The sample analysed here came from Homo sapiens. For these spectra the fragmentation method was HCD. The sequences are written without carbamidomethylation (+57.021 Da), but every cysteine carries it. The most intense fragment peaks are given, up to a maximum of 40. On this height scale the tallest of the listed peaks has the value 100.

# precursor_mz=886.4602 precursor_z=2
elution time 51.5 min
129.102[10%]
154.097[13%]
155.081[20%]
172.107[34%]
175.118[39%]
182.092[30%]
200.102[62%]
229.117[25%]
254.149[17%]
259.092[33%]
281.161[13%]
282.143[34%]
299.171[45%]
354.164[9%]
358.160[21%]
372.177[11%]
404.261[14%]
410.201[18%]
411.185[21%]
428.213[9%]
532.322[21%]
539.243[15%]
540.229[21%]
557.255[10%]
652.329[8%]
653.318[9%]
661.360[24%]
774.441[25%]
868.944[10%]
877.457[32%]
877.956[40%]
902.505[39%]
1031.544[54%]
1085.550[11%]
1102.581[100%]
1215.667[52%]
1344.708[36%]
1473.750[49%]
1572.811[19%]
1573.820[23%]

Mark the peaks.
y1 +R 175.12
y3 +TK 404.26
y4 +Q 532.32
y5 +E 661.36
y6 +L 774.44
y7 +Q 902.51
y8 +E 1031.54
y9 +A 1102.58
y10 +L 1215.67
y11 +E 1344.71
y12 +E 1473.75
y13 +V 1572.81
b2 +QA 200.10
b3 +V 299.17
b4 +E 428.21
b5 +E 557.26
y9-NH3 1085.55
b2-H2O 182.09
b3-H2O 281.16
b3-NH3 282.14
b4-H2O 410.20
b4-NH3 411.19
b5-H2O 539.24
b5-NH3 540.23
b6-H2O 652.33
b6-NH3 653.32
a2 172.11
prec-H2O++ 877.46
internal VE 229.12
internal EE 259.09
internal EEL-H2O 354.16
internal VEE 358.16
internal EEL 372.18
prec-H2O++ iso1 877.96
y13 iso1 1573.82

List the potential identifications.
QAVEELAEQLEQTKR (high, 99%)

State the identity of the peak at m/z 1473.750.
It is y12 at m/z 1473.750: the last 12 residues (EELAEQLEQTKR), charge 1+.

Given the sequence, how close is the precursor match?
m/z (calc) = 886.4629; error = -3.0 ppm.

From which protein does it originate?
Myosin-9 (MYH9, P35579), residues 1196 to 1210.

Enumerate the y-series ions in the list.
y1, y3, y4, y5, y6, y7, y8, y9, y10, y11, y12 and y13.